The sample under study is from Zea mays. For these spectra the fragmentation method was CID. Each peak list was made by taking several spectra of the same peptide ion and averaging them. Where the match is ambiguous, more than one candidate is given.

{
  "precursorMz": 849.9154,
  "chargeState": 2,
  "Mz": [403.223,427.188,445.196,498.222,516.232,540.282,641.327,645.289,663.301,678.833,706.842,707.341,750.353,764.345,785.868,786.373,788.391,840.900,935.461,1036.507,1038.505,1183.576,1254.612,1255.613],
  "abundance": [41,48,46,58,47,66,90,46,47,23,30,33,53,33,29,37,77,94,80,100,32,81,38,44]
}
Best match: AGASGTAFTFFTHANAK
Chance of being right: 0.99
Mods: none | Intensity explained: 96% | Cleavages seen: 11 of 16
Marked peaks: 403.22 y4, 427.19 b6-H2O, 445.20 b6, 498.22 b7-H2O, 516.23 b7, 540.28 y5, 641.33 y6, 645.29 b8-H2O, 663.30 b8, 706.84 y13²⁺, 707.34 y13²⁺ isotope, 750.35 y14²⁺, 764.35 b9, 785.87 y15²⁺, 786.37 y15²⁺ isotope, 788.39 y7, 840.90 parent-H2O²⁺, 935.46 y8, 1036.51 y9, 1183.58 y10, 1254.61 y11, 1255.61 y11 isotope